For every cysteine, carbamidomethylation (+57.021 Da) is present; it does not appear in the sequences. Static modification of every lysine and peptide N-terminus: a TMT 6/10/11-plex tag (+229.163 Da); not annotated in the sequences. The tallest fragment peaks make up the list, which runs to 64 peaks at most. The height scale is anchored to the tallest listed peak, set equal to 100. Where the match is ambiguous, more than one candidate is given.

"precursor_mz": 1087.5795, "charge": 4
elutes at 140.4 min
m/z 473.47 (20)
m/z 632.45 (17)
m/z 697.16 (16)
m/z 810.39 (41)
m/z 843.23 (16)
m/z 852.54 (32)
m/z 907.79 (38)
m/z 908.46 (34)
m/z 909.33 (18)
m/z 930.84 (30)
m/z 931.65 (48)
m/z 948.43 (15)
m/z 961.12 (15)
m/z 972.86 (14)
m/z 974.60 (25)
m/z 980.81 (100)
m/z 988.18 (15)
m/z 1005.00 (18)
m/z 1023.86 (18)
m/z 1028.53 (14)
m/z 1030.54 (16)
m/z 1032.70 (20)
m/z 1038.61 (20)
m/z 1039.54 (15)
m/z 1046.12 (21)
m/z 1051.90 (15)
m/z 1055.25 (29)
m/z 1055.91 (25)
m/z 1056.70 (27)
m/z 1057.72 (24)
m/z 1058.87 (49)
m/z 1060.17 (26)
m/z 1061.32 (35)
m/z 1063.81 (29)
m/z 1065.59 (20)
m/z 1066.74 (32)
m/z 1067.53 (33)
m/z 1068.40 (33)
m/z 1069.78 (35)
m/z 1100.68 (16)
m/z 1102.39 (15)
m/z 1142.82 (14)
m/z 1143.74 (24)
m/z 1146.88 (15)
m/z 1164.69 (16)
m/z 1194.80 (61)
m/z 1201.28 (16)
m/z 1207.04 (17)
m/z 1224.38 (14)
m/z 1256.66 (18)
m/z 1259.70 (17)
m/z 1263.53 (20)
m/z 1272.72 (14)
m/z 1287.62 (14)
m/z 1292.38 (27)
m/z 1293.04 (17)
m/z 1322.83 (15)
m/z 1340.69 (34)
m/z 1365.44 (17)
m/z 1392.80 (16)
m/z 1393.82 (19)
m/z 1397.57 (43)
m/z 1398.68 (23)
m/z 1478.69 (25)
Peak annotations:
y2 473.47
y7 1259.70
y11++ 852.54
y13++ 974.60
y17++ 1194.80
y20++ 1365.44
y22++ 1478.69
y29+++ 1340.69
b7++ 632.45
b8 1392.80
b8++ 697.16
b10++ 810.39
b13++ 980.81
b19++ 1322.83
First choice: VFFGLLKEPEIEVPLDDEDEEGENEEGKPK
Probability: 0.90
Chemical formula: C184[13C]16H312N38[15N]4O64
Precursor mass error: +0.5 ppm
Matched intensity: 28%
Backbone bonds with an ion: 9 of 29
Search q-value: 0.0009
Taxon: Homo sapiens
Residues whose order the peaks leave open: F2-K7, P9-E10, I11-V13, P14-D17, E18-D19, E20-E23, N24-K28, P29-K30

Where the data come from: Species: Homo sapiens. Experimental condition: fraction: 2. The proteins underwent trypsin digestion. Instrument: Orbitrap Fusion Lumos (fragmentation by CID). Fragments were measured at unit resolution, so match them within 0.5 m/z.